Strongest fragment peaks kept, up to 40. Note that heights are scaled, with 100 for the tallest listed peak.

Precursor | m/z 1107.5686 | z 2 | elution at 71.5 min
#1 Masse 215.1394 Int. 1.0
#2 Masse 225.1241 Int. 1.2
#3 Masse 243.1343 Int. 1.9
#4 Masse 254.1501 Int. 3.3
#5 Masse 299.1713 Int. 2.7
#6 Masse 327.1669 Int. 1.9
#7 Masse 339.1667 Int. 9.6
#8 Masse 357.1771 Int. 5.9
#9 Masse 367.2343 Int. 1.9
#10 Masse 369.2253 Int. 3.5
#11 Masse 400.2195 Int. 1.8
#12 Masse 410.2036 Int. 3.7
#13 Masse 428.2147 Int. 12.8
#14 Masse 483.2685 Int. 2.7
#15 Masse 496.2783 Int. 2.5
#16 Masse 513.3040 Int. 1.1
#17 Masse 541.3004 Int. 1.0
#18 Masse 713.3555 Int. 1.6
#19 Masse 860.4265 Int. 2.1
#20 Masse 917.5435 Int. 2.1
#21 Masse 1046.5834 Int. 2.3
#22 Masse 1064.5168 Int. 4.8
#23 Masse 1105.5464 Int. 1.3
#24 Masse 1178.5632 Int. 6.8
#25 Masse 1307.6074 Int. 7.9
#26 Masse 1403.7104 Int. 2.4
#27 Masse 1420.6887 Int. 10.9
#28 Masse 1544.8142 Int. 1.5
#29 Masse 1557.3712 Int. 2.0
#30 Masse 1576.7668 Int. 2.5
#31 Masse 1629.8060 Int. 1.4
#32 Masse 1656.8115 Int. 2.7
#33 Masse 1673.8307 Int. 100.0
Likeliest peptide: ELNAIPGVIENGFFTENPPR (very high)
Mods: none
Formula: C100H152N26O31
Error: +4.9 ppm
Backbone bonds with an ion: 13 of 19
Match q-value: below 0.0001
Source protein: Ribose-5-phosphate isomerase A (rpiA, A0A0B7H081)
Observed mass: 2213.123 Da
Fragment annotation: 215.1394 = a2+; 225.1241 = b2-H2O+; 243.1343 = b2+; 254.1501 = internal PGV; 299.1713 = internal LNA; 339.1667 = b3-H2O+; 357.1771 = b3+; 367.2343 = internal IPGV; 369.2253 = y3+; 400.2195 = a4+; 410.2036 = b4-H2O+; 428.2147 = b4+; 483.2685 = y4+; 496.2783 = internal PGVIE; 513.3040 = a5+; 541.3004 = b5+; 713.3555 = y6+; 860.4265 = y7+; 1064.5168 = y9+; 1178.5632 = y10+; 1307.6074 = y11+; 1420.6887 = y12+; 1576.7668 = y14+; 1656.8115 = y15-NH3+; 1673.8307 = y15+

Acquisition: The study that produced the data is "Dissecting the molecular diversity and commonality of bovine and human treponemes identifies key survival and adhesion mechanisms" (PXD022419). Recorded for this sample: organism: Treponema phagedenis; material: cell pellet. Proteins were cut into peptides with trypsin. MS instrument: Q Exactive.